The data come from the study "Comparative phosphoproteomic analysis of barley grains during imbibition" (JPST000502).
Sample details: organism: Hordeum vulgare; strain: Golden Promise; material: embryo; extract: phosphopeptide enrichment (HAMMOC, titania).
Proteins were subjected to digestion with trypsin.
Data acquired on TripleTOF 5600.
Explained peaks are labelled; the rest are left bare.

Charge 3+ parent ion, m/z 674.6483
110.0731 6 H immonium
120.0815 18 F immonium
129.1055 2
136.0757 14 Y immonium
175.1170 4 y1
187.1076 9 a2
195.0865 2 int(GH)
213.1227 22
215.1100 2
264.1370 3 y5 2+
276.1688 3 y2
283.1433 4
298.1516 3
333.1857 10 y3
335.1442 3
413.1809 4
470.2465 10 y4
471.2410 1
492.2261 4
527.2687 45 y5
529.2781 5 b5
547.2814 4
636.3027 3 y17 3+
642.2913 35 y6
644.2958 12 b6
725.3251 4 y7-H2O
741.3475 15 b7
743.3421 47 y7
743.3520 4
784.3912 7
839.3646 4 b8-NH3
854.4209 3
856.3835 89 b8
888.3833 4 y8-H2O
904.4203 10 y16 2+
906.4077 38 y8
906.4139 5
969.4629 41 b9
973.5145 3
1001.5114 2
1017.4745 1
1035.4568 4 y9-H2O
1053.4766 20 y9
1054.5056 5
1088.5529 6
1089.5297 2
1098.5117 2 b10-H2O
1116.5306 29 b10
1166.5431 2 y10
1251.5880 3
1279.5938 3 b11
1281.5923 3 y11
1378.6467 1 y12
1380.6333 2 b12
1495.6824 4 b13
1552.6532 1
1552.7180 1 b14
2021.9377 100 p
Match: DVGTRDPDIFYTDGHGTR (secure, 99%)
Modifications: none
Cleavages seen: 15 of 17
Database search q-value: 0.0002
Observed mass: 2020.923 Da
Order taken from the database: G3-R5